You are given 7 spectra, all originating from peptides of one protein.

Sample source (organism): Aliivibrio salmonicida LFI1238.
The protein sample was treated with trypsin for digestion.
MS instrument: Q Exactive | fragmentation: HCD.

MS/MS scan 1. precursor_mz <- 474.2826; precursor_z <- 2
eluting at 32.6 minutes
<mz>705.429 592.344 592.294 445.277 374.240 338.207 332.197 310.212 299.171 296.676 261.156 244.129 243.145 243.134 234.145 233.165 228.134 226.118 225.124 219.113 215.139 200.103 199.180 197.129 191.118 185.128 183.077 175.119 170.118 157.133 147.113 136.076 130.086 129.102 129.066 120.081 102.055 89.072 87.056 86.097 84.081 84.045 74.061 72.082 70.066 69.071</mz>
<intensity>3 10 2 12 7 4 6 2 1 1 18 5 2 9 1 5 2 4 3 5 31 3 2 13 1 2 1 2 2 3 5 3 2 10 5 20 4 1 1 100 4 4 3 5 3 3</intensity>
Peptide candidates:
1. EIIFAINK | 99%
Peak identities: 147.113 [y_1 +K], 261.156 [y_2 +N], 374.240 [y_3 +I], 445.277 [y_4 +A], 592.344 [y_5 +F], 296.676 [y_5++], 705.429 [y_6 +I], 243.134 [b_2 +EI], 129.102 [y_1-H2O], 130.086 [y_1-NH3], 243.145 [y_2-H2O], 244.129 [y_2-NH3], 225.124 [b_2-H2O], 338.207 [b_3-H2O], 102.055 [a_1], 215.139 [a_2], 157.133 [int AI-CO], 185.128 [int AI], 191.118 [int FA-CO], 219.113 [int FA], 228.134 [int IN], 299.171 [int AIN], 332.197 [int IFA], 84.045 [immonium E-H2O], 84.081 [immonium K-NH3], 86.097 [immonium L/I], 87.056 [immonium N], 120.081 [immonium F]

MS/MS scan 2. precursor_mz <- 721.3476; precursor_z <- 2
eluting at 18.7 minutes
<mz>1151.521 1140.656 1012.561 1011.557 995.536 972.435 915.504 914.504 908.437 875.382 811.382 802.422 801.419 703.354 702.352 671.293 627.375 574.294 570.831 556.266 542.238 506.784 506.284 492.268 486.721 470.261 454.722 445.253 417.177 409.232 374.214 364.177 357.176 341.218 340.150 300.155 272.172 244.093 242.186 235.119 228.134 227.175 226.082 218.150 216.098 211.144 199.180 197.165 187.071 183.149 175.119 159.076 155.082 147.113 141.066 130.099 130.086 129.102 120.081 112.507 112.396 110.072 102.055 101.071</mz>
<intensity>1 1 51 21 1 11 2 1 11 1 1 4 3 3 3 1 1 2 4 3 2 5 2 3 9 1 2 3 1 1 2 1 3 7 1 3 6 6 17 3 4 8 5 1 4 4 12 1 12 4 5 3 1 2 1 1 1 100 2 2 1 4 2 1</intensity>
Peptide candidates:
1. ILNEPGFDM[Oxidation]HPR | 99%
Peak identities: 175.119 [y_1 +R], 272.172 [y_2 +P], 409.232 [y_3 +H], 556.266 [y_4 +M[Oxidation]], 671.293 [y_5 +D], 875.382 [y_7 +GF], 972.435 [y_8 +P], 486.721 [y_8++], 227.175 [b_2 +IL], 341.218 [b_3 +N], 470.261 [b_4 +E], 492.268 [y_4-CH4SO], 811.382 [y_7-CH4SO], 908.437 [y_8-CH4SO], 454.722 [y_8-CH4SO++], 542.238 [y_9-H2O++], 1151.521 [y_10-CH4SO], 199.180 [a_2], 102.055 [immonium E], 110.072 [immonium H], 120.081 [immonium F]
Apparently also in the isolation window: GELKPLVQEAAQR (2+, m/z 719.90): 187.071 [b_2], 300.155 [b_3], 374.214 [y_3], 445.253 [y_4], 574.294 [y_5], 702.352 [y_6], 801.419 [y_7], 914.504 [y_8], 1011.557 [y_9]

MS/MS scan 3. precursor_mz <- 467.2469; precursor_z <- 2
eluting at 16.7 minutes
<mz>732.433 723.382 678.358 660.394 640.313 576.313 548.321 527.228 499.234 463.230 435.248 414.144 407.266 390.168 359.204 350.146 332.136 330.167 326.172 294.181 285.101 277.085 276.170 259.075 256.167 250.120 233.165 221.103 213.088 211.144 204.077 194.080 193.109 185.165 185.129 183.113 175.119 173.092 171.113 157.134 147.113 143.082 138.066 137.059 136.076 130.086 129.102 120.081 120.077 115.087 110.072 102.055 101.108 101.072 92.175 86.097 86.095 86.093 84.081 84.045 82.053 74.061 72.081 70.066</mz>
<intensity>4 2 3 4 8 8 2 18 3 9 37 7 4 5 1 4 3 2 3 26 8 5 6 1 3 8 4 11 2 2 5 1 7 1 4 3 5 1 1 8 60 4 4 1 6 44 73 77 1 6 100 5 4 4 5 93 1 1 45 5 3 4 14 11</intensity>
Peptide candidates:
1. HM[Oxidation]EIIFK | 99%
Peak identities: 147.113 [y_1 +K], 294.181 [y_2 +F], 407.266 [y_3 +I], 285.101 [b_2 +HM[Oxidation]], 414.144 [b_3 +E], 527.228 [b_4 +I], 640.313 [b_5 +I], 129.102 [y_1-H2O], 130.086 [y_1-NH3], 276.170 [y_2-H2O], 732.433 [y_6-CH4SO], 221.103 [b_2-CH4SO], 350.146 [b_3-CH4SO], 463.230 [b_4-CH4SO], 576.313 [b_5-CH4SO], 723.382 [b_6-CH4SO], 499.234 [a_4], 435.248 [precursor-CH4SO++], 259.075 [int M[Oxidation]E-H2O], 277.085 [int M[Oxidation]E], 390.168 [int M[Oxidation]EI], 84.045 [immonium E-H2O], 84.081 [immonium K-NH3], 86.097 [immonium L/I], 101.108 [immonium K], 102.055 [immonium E], 110.072 [immonium H], 120.081 [immonium F]

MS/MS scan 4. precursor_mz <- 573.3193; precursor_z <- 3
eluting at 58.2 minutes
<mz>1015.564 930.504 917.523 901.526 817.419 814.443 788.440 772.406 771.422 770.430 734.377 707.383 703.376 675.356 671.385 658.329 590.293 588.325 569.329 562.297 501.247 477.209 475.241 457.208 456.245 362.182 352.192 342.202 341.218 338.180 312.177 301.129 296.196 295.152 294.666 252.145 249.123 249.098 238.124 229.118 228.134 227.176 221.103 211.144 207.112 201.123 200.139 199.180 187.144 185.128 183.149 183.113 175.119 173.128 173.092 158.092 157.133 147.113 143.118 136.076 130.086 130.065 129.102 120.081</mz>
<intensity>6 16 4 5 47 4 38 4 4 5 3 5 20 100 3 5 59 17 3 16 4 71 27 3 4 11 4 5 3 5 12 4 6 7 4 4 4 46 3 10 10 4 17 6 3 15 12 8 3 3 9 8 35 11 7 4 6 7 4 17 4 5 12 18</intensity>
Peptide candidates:
1. [Gln->pyro-Glu]-QHLDLLNILSLYHR | 99%
Peak identities: 175.119 [y_1 +R], 312.177 [y_2 +H], 475.241 [y_3 +Y], 238.124 [y_3++], 588.325 [y_4 +L], 294.666 [y_4++], 675.356 [y_5 +S], 338.180 [y_5++], 788.440 [y_6 +L], 901.526 [y_7 +I], 1015.564 [y_8 +N], 249.098 [b_2 +[Gln->pyro-Glu]-QH], 362.182 [b_3 +L], 477.209 [b_4 +D], 590.293 [b_5 +L], 703.376 [b_6 +L], 352.192 [b_6++], 817.419 [b_7 +N], 930.504 [b_8 +I], 158.092 [y_1-NH3], 295.152 [y_2-NH3], 658.329 [y_5-NH3], 770.430 [y_6-H2O], 221.103 [a_2], 562.297 [a_5], 173.128 [int LS-CO], 183.113 [int LS-H2O], 199.180 [int LL-CO], 200.139 [int LN-CO], 201.123 [int LS], 227.176 [int LL], 228.134 [int LN], 229.118 [int LD], 301.129 [int YH], 341.218 [int LLN], 342.202 [int LDL], 456.245 [int DLLN], 501.247 [int SLYH], 136.076 [immonium Y]

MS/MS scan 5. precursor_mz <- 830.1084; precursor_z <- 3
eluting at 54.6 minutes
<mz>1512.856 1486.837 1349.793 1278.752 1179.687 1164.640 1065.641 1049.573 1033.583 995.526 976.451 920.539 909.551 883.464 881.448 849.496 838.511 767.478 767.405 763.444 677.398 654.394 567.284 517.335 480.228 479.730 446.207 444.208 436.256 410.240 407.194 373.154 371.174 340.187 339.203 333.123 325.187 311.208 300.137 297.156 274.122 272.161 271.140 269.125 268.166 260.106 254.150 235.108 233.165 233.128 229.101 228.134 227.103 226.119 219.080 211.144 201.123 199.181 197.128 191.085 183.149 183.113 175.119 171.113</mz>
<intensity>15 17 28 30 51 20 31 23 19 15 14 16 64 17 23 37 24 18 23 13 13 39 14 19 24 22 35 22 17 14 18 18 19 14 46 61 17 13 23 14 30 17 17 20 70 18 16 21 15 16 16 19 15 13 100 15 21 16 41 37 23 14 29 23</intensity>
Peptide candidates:
1. M[Oxidation]ANLC[Carbamidomethyl]VVTAYAVNGVAALHSALVK | 99%
Peak identities: 517.335 [y_5], 654.394 [y_6 +H], 767.478 [y_7 +L], 838.511 [y_8 +A], 909.551 [y_9 +A], 1065.641 [y_11 +GV], 1179.687 [y_12 +N], 1278.752 [y_13 +V], 1349.793 [y_14 +A], 1512.856 [y_15 +Y], 219.080 [b_2 +M[Oxidation]A], 333.123 [b_3 +N], 446.207 [b_4 +L], 976.451 [b_9], 269.125 [b_3-CH4SO], 191.085 [a_2], 228.134 [int GVA], 254.150 [int VTA-H2O], 271.140 [int VNG], 272.161 [int VTA], 407.194 [int TAYA]

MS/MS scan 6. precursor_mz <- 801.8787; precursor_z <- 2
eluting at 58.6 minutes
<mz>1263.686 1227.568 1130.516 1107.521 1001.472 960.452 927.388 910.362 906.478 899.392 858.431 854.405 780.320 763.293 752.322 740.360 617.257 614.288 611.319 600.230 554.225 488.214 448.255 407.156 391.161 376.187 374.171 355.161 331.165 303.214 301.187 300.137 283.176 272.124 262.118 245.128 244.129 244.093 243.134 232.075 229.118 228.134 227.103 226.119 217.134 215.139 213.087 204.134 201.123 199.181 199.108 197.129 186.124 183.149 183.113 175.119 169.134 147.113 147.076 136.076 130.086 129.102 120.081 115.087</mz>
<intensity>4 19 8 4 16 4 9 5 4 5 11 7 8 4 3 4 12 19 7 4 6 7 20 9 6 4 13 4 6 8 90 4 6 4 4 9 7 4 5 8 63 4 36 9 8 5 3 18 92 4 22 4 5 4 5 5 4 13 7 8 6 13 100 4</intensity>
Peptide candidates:
1. DLFPEFNEYFPGK | 99%
Peak identities: 147.113 [y_1 +K], 204.134 [y_2 +G], 301.187 [y_3 +P], 448.255 [y_4 +F], 611.319 [y_5 +Y], 740.360 [y_6 +E], 854.405 [y_7 +N], 1001.472 [y_8 +F], 1130.516 [y_9 +E], 1227.568 [y_10 +P], 614.288 [y_10++], 229.118 [b_2 +DL], 376.187 [b_3 +F], 129.102 [y_1-H2O], 130.086 [y_1-NH3], 186.124 [y_2-H2O], 283.176 [y_3-H2O], 201.123 [a_2], 199.108 [int PE-CO], 217.134 [int FP-CO], 227.103 [int PE], 244.093 [int NE], 245.128 [int FP], 262.118 [int FN], 374.171 [int FPE], 391.161 [int EFN], 407.156 [int NEY], 488.214 [int PEFN], 554.225 [int FNEY], 617.257 [int PEFNE], 780.320 [int PEFNEY], 120.081 [immonium F], 136.076 [immonium Y]

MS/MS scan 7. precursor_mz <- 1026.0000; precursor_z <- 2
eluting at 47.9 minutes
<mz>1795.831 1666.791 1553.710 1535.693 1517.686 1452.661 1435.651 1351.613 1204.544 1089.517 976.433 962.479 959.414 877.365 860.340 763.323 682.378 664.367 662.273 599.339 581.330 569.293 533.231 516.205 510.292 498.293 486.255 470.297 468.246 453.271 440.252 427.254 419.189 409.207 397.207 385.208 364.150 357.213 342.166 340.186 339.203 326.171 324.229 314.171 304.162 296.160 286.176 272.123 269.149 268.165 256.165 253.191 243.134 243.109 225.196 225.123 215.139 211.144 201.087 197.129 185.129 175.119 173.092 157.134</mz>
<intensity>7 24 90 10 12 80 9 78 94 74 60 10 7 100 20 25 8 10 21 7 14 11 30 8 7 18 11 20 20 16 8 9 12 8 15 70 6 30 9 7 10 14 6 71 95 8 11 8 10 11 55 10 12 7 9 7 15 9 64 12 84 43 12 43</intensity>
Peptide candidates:
1. ALAELTTFDLVNTENDER | 99%
Peak identities: 175.119 [y_1 +R], 304.162 [y_2 +E], 419.189 [y_3 +D], 533.231 [y_4 +N], 662.273 [y_5 +E], 763.323 [y_6 +T], 877.365 [y_7 +N], 976.433 [y_8 +V], 1089.517 [y_9 +L], 1204.544 [y_10 +D], 1351.613 [y_11 +F], 1452.661 [y_12 +T], 1553.710 [y_13 +T], 1666.791 [y_14 +L], 1795.831 [y_15 +E], 185.129 [b_2 +AL], 256.165 [b_3 +A], 385.208 [b_4 +E], 498.293 [b_5 +L], 599.339 [b_6 +T], 962.479 [b_9 +TFD], 516.205 [y_4-NH3], 860.340 [y_7-NH3], 959.414 [y_8-NH3], 1535.693 [y_13-H2O], 581.330 [b_6-H2O], 682.378 [b_7-H2O], 157.134 [a_2], 357.213 [a_4], 470.297 [a_5], 173.092 [int AE-CO], 197.129 [int LT-H2O], 201.087 [int AE], 215.139 [int LT], 225.123 [int EL-H2O], 243.134 [int EL], 296.160 [int LAE-H2O], 314.171 [int LAE], 364.150 [int TFD], 427.254 [int LAEL]

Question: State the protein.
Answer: Alpha-1,4 glucan phosphorylase (malP, B6EQ29).

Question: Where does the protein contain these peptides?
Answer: ALAELTTFDLVNTENDER (45-62), HMEIIFK (383-389), MANLCVVTAYAVNGVAALHSALVK (425-448), DLFPEFNEYFPGK (450-462), QHLDLLNILSLYHR (560-573), ILNEPGFDMHPR (574-585), EIIFAINK (602-609).

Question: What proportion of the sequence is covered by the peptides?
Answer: Residues covered: 96; residues in the protein: 817; coverage: 12%.